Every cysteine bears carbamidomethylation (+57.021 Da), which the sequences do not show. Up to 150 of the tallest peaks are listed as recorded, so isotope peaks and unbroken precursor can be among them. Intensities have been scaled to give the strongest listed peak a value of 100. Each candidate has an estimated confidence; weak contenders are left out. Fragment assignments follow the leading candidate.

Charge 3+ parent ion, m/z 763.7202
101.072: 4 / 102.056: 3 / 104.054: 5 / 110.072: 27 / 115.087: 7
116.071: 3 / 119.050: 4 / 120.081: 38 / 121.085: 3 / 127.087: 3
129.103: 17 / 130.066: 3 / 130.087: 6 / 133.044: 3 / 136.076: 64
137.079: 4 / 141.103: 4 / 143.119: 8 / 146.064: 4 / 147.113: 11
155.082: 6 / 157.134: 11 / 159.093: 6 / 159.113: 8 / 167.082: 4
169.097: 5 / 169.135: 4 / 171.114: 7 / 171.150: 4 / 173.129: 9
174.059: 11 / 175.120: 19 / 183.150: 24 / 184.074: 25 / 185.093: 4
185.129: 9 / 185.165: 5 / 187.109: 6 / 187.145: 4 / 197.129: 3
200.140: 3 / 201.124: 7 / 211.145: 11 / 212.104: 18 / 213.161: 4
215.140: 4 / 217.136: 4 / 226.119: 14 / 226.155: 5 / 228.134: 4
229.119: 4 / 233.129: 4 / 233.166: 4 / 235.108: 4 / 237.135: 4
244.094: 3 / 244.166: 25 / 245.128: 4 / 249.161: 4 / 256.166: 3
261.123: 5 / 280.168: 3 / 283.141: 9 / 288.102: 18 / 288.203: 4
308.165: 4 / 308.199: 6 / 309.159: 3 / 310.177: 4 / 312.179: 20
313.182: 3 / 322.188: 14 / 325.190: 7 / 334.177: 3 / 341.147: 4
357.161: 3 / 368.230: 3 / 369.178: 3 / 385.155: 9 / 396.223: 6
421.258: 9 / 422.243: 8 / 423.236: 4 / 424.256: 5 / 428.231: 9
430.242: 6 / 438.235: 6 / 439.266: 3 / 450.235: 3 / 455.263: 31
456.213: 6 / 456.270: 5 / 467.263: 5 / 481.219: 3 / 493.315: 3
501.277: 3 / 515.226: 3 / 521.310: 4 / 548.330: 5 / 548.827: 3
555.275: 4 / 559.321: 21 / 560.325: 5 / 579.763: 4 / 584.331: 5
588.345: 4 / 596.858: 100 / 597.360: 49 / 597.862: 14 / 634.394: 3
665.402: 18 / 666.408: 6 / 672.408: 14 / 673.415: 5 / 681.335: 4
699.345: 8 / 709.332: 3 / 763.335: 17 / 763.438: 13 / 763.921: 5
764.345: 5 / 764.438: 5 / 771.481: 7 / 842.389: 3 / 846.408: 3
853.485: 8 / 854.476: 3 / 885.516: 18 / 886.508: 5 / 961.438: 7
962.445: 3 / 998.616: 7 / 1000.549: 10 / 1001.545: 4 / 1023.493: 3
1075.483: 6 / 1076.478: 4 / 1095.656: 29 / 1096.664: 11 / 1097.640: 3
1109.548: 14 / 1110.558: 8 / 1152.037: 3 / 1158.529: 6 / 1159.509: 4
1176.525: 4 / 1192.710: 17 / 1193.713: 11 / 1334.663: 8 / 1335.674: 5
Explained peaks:
110.072  immonium H
120.081  immonium F
121.085  immonium F iso1
129.103  y1-H2O
130.087  y1-NH3
136.076  immonium Y
137.079  immonium Y iso1
147.113  y1
157.134  a2
185.129  b2
226.155  y2-H2O
228.134  y4++
244.166  y2
308.199  internal PLP
309.159  internal PNP
322.188  b3
325.190  internal LPN
421.258  b4
422.243  internal PLPN
438.235  y4-NH3
455.263  y4
456.270  y4 iso1
481.219  b8++
515.226  internal HVYD
579.763  b10-H2O++
584.331  b5
665.402  y6
666.408  y6 iso1
681.335  b6-H2O
699.345  b6
846.408  b7
853.485  y8
961.438  b8
962.445  b8 iso1
1000.549  y9
1001.545  y9 iso1
1023.493  b18++
1075.483  b9
1076.478  b9 iso1
1109.548  y19++
1158.529  b10-H2O
1159.509  b10-NH3
1176.525  b10
Rank 1: AIHVYDFDNTLFSTPLPNPK, very strong, 99%
Modified residues: none; Elemental formula: C107H157N25O31; Theoretical neutral mass: 2288.1477 Da; Explained intensity: 34%; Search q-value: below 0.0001; Organism: Neurospora crassa

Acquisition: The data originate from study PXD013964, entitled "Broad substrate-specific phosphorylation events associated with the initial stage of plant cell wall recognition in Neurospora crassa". Source species: Neurospora crassa. Conditions of this sample: strain: FGSC 2489; genotype: wild type; medium: Vogel's salts, pre-grown on 2% sucrose; treatment: D-xylose; dose: 2 mM; time: 2 minute. The digest was prepared with trypsin. Acquired on Q Exactive.